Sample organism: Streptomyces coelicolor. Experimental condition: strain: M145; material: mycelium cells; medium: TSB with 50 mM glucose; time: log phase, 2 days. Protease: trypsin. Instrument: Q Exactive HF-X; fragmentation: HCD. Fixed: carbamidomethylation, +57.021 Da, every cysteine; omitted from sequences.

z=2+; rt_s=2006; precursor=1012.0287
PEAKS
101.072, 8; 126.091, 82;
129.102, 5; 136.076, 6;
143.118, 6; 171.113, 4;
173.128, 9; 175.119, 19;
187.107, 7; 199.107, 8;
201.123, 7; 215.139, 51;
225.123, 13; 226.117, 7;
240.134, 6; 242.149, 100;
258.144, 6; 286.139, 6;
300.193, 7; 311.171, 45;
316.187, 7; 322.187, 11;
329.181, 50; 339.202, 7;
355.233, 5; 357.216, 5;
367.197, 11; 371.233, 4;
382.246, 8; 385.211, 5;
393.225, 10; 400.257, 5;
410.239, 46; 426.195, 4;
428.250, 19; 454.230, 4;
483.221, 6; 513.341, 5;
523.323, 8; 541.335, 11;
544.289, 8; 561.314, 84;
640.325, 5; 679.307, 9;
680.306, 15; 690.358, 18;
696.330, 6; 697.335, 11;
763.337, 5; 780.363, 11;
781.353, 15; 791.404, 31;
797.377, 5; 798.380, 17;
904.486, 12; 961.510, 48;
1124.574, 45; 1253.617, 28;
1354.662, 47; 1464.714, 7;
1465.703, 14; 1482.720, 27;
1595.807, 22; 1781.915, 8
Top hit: AK[Acetyl]SVLQTEYGLTEPAAFR, probability 99%
Bonds covered: 15 of 17
Protein match: Transcriptional regulatory protein PdtaR (SCO2013, Q9S2J0)
Protein positions: 169-186
Taxon: Streptomyces coelicolor
Neutral mass: 2022.043 Da
Ions assigned: 101.072 imm Q | 126.091 imm K(ac)-NH3 | 136.076 imm Y | 143.118 imm K(ac) | 171.113 int(GL) | 175.119 y1 | 187.107 int(SV) | 215.139 int(LT) | 225.123 b2-NH3 | 240.134 int(PAA) | 242.149 b2 | 258.144 int(K[Acetyl]S) | 300.193 int(SVL) | 311.171 b3-H2O | 322.187 y2 | 329.181 b3 | 339.202 int(K[Acetyl]SV-H2O) | 357.216 int(K[Acetyl]SV) | 393.225 y3 | 400.257 a4 | 410.239 b4-H2O | 428.250 b4 | 513.341 a5 | 523.323 b5-H2O | 541.335 b5 | 544.289 y5-NH3 | 561.314 y5 | 690.358 y6 | 791.404 y7 | 904.486 y8 | 961.510 y9 | 1124.574 y10 | 1253.617 y11 | 1354.662 y12 | 1464.714 y13-H2O | 1465.703 y13-NH3 | 1482.720 y13 | 1595.807 y14 | 1781.915 y16